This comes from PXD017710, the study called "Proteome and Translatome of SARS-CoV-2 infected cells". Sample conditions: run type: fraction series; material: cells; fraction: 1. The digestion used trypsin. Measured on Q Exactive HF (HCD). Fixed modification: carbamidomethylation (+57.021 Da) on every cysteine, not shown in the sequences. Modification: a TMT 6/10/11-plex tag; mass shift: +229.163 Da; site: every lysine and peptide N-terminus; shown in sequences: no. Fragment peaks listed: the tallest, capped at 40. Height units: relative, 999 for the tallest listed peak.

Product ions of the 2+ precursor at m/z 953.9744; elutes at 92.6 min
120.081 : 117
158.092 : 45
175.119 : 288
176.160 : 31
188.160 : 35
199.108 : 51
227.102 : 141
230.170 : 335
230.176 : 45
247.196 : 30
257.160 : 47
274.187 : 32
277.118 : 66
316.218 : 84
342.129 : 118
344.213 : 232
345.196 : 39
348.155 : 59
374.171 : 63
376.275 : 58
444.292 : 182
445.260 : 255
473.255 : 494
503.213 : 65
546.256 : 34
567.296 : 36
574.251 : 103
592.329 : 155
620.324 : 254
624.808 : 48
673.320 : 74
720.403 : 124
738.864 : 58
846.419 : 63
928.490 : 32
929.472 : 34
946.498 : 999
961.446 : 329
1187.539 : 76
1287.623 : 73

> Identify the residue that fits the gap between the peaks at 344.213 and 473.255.
Delta = 129.042; match: glutamate (E) (residue mass 129.043).

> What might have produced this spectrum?
* NEFPEDPEFEAVVR (prob. 0.99)

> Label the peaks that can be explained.
175.119 (y1), 274.187 (y2), 444.292 (y4), 720.403 (y6), 946.498 (y8), 1287.623 (y11), 344.213 (b1), 473.255 (b2), 620.324 (b3), 846.419 (b5), 961.446 (b6), 1187.539 (b8), 158.092 (y1-NH3), 257.160 (y2-NH3), 928.490 (y8-H2O), 929.472 (y8-NH3), 316.218 (a1), 445.260 (a2), 592.329 (a3), 199.108 (int PE-CO), 227.102 (int PE), 277.118 (int EF), 342.129 (int PED), 348.155 (int FEA), 374.171 (int EFP), 503.213 (int EFPE), 574.251 (int PEFEA), 673.320 (int PEFEAV), 120.081 (immonium F), 230.170 (cleaved tag)

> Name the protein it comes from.
Phosphatidylinositol 4-kinase type 2-alpha (PI4K2A, Q9BTU6), residues 102 to 115.

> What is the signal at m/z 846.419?
The signal at m/z 846.419 corresponds to b5, namely the first 5 residues (NEFPE), charge 1+.

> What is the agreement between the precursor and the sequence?
Since the calculated m/z is 953.9729, the error works out to +1.6 ppm.

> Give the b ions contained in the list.
b1, b2, b3, b5, b6 and b8.